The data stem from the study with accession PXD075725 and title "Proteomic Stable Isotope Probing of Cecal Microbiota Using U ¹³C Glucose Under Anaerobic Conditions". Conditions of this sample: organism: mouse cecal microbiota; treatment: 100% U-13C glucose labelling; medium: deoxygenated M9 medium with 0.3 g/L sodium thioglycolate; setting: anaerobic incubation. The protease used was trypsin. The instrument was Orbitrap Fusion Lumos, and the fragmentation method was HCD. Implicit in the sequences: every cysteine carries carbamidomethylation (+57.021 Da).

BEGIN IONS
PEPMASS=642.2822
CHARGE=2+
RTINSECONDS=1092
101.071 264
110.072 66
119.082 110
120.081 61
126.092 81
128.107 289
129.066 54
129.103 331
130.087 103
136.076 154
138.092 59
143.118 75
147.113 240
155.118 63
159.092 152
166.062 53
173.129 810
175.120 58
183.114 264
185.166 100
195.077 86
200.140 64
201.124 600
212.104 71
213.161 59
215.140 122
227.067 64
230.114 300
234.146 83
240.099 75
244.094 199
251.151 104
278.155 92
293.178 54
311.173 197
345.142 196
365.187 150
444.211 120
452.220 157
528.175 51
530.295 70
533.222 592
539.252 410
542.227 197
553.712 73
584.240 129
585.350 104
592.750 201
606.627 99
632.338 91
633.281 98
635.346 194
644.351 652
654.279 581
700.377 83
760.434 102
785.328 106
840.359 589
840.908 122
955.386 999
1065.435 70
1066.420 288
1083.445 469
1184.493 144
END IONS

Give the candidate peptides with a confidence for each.
1) VTQDWDSSSMK: firm

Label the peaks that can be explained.
- y8, 955.39
- a2, 173.13
- b2, 201.12
- y9-H2O++, 533.22
- y7, 840.36
- y6, 654.28
- y9, 1083.45
- y5, 539.25
- y1-H2O, 129.10
- TQ internal, 230.11
- y9-NH3, 1066.42
- b2-H2O, 183.11
- Imm-Q, 101.07
- y1, 147.11
- y10++, 592.75
- QD internal, 244.09
- y9++, 542.23
- b3-H2O, 311.17
- TQD internal, 345.14
- y4, 452.22
- Imm-W, 159.09
- y3, 365.19
- y10, 1184.49
- y10-NH3++, 584.24
- b4, 444.21
- y1-NH3, 130.09
- parent-H2O++, 633.28
- y2, 278.16
- TQ-H2O internal, 212.10
- y9-H2O, 1065.44